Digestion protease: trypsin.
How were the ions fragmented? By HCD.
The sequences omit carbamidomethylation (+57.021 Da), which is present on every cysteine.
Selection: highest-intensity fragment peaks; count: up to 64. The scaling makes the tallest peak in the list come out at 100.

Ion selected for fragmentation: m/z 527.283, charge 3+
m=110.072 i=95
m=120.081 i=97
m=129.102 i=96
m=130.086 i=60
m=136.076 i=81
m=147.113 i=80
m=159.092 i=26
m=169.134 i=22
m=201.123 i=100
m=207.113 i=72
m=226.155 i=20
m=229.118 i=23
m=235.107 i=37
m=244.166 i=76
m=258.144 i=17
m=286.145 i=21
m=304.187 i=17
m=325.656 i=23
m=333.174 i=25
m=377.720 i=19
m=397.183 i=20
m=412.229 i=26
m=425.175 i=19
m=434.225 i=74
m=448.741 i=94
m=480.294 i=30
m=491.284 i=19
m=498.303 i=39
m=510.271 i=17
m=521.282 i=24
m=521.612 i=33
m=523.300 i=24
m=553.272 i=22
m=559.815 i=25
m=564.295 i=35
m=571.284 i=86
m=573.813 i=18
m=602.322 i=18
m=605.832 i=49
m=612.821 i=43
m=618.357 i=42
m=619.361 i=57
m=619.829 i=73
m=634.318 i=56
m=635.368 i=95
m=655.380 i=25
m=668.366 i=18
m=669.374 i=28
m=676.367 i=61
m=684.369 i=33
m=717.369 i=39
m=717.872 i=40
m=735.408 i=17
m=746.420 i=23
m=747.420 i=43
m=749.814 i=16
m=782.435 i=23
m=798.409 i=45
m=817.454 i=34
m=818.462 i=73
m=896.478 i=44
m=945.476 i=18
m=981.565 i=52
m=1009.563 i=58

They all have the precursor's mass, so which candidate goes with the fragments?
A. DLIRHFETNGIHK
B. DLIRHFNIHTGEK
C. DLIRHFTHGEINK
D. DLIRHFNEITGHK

DLIRHFNIHTGEK, labeled B. Matched b and y fragment ions: 11 for A, 19 for B, 10 for C and 13 for D.

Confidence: 0.99
Ion assignments: {"immonium H": 110.072, "immonium F": 120.081, "y(1)-18": 129.102, "y(1)-17": 130.086, "y(1)": 147.113, "a(2)": 201.123, "b(2)": 229.118, "y(2)-18": 258.144, "y(5)^2": 286.145, "y(3)": 333.174, "internal HTGE": 425.175, "y(4)": 434.225, "b(7)^2": 448.741, "b(4)-18": 480.294, "b(4)": 498.303, "parent-18^3": 521.282, "parent-17^3": 521.612, "y(5)-18": 553.272, "y(5)": 571.284, "b(9)^2": 573.813, "y(10)^2": 619.829, "b(5)": 635.368, "y(11)^2": 676.367, "y(6)": 684.369, "b(12)^2": 717.369, "b(12)^2 13C": 717.872, "b(6)": 782.435, "y(7)": 798.409, "b(7)": 896.478, "y(8)": 945.476, "a(8)": 981.565, "b(8)": 1009.563}